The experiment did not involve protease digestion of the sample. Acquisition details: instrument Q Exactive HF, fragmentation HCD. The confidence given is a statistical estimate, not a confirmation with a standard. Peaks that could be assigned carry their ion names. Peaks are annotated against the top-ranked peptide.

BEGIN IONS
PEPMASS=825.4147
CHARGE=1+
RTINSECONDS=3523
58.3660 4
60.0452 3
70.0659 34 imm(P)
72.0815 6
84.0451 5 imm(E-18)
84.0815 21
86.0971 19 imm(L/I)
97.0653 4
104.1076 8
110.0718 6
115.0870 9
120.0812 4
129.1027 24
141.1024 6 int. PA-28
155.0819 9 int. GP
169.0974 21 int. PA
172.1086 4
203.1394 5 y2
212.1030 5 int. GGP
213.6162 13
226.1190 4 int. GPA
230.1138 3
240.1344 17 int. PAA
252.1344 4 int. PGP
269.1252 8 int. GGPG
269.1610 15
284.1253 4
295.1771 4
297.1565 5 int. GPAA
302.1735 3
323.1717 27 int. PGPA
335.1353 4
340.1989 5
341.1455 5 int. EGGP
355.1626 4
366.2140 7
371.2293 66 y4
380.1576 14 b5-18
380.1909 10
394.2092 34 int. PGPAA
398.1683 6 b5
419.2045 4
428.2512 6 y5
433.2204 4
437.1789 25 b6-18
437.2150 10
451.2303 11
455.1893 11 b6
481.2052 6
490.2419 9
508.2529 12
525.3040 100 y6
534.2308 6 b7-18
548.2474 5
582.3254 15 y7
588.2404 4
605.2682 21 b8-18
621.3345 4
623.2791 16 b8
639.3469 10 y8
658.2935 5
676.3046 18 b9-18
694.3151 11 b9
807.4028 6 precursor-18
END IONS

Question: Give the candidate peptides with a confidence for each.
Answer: GEGGPGPAAL, 0.99

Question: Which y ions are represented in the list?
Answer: y2, y4, y5, y6, y7 and y8.

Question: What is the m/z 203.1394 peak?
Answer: The peak at m/z 203.1394 is the ion y2, which here means the last 2 residues (AL), charge 1+.

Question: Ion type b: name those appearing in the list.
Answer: b5, b6, b8 and b9.